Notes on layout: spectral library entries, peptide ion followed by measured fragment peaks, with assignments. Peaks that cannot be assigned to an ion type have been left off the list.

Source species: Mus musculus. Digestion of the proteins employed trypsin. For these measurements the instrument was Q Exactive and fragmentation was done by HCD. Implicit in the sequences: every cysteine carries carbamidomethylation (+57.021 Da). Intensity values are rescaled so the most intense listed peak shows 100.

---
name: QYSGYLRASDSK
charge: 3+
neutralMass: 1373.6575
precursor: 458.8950
mz_array: [234.146,562.263,129.103,136.076,542.277,147.113,130.087,452.889,498.761,101.072,216.135,264.135,274.120,470.250,623.808,605.776,614.785,388.717,362.134,275.101,533.276,145.061,615.296]
intensity_array: [100,74,68,66,57,36,31,24,22,20,16,15,14,13,9,8,7,7,7,5,4,4,3]
ann: ["y2","b10-H2O^2+","y1-H2O","imm Y","y10^2+","y1","y1-NH3","precursor-H2O^3+","y9^2+","a1","y2-H2O","a2","b2-H2O","y8^2+","y11^2+","b11-H2O^2+","b11^2+","y7^2+","b3-NH3","b2-NH3","y10-H2O^2+","int SG","y11-NH3^2+"]
Est. probability: 99%

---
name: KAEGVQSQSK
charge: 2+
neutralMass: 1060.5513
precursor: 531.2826
mz_array: [129.103,84.082,522.773,933.468,862.431,733.384,147.113,234.146,522.280,200.140,449.237,577.295,329.182,101.108,285.155,485.269,183.113,130.086,311.170,676.358,559.279,828.417,613.327,915.438,560.266,844.406,368.190,345.177,386.204,101.072,216.133,362.203,182.128,228.133,216.098]
intensity_array: [100,87,49,34,26,22,20,19,15,15,14,11,10,9,9,8,6,6,5,3,3,3,3,3,3,2,2,2,2,2,2,2,2,2,1]
ann: ["y1-H2O","imm K-NH3","precursor-NH3^2+","y9","y8","y7","y1","y2","precursor-H2O^2+","b2","y4","y5","b3","a1","int GVQ","b5","b2-NH3","y1-NH3","b3-H2O","y6","y5-H2O","b8","b6","b9","y5-NH3","y8-H2O","b4-H2O","y3-NH3","b4","imm Q","y2-H2O","y3","b2-H2O","int VQ","int QS"]
Est. probability: 99%

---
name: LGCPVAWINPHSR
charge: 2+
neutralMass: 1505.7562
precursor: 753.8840
mz_array: [1176.630,980.509,909.471,133.043,723.390,588.818,331.144,610.306,110.072,496.263,169.134,668.832,1079.580,268.166,303.149,197.129,171.113,357.158,598.305,454.248,428.193,262.153,175.119,490.757,527.263,784.380,414.181,567.328,897.460,745.373,218.060,143.118]
intensity_array: [100,69,69,68,57,50,48,46,41,35,21,18,16,16,14,12,10,10,10,9,8,8,8,8,8,7,6,6,5,5,3,3]
ann: ["y10","y8","y7","imm C(cam)","y6","y10^2+","b3","y5","imm H","y4","int PV-CO","y11^2+","y9","int PVA","a3","int PV","b2","int CPV","b6","int PVAW","b4","y2","y1","y8^2+","b5","b7","int GCPV","int PVAWI","b8","precursor-NH3^2+","int GC","a2"]
Est. probability: 99%